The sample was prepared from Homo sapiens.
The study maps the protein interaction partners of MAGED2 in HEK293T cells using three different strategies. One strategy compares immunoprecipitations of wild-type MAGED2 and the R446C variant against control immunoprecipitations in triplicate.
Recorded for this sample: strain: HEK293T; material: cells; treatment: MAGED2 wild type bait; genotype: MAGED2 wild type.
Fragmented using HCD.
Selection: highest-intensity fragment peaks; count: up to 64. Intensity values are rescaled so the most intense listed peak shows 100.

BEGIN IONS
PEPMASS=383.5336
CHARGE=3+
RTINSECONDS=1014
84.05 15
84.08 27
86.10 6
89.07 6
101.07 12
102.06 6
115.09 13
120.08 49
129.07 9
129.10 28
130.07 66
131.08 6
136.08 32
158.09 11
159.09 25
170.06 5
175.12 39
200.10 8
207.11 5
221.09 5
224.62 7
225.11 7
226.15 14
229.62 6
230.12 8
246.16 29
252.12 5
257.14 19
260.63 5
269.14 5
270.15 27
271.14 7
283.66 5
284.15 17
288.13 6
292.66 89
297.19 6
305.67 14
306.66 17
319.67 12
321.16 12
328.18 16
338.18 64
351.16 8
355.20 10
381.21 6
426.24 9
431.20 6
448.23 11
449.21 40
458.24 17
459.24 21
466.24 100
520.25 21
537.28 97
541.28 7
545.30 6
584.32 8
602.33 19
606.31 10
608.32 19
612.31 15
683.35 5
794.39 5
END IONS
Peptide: PKEWAAQYR, 0.99
Explained intensity: 53%
Backbone bonds with an ion: 7 of 8
From protein: Melanoma-associated antigen D2 (MAGED2, Q9UNF1)
Organism: Homo sapiens
Stretches of unproven order: P1-K2
Interpreted peaks: 84.05: imm E-H2O, 84.08: imm K-NH3, 101.07: imm Q, 102.06: imm E, 136.08: imm Y, 158.09: y1-NH3, 159.09: imm W, 175.12: y1, 200.10: int(AQ), 225.11: y3-NH3^2, 226.15: b2, 260.63: y4-NH3^2, 269.14: y4^2, 271.14: b4^2, 306.66: b5^2, 321.16: y2-NH3, 338.18: y2, 355.20: b3, 448.23: y3-H2O, 449.21: y3-NH3, 466.24: y3, 520.25: y4-NH3, 537.28: y4, 541.28: b4, 584.32: a5, 608.32: y5, 612.31: b5, 683.35: b6, 794.39: y6